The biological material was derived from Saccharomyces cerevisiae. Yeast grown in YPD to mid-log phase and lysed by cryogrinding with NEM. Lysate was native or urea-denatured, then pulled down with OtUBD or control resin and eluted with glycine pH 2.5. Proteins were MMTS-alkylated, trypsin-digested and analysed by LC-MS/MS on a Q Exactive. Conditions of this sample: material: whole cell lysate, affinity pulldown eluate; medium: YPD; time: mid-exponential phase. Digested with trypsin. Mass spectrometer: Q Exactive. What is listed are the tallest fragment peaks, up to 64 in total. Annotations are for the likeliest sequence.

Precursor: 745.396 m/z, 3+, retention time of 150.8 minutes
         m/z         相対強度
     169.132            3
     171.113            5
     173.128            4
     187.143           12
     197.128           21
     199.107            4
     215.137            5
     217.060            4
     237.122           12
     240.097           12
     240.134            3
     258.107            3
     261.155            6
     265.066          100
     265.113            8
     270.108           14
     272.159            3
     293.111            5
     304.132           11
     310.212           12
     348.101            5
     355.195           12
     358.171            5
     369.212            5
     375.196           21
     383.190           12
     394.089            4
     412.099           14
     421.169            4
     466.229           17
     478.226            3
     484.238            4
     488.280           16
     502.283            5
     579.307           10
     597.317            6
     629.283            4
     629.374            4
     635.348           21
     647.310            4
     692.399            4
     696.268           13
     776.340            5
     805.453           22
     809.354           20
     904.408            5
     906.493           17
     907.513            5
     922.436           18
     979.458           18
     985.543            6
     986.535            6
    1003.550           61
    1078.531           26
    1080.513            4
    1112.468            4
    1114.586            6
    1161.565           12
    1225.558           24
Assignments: none
Candidate: no confident match
Neutral mass: 2233.166 Da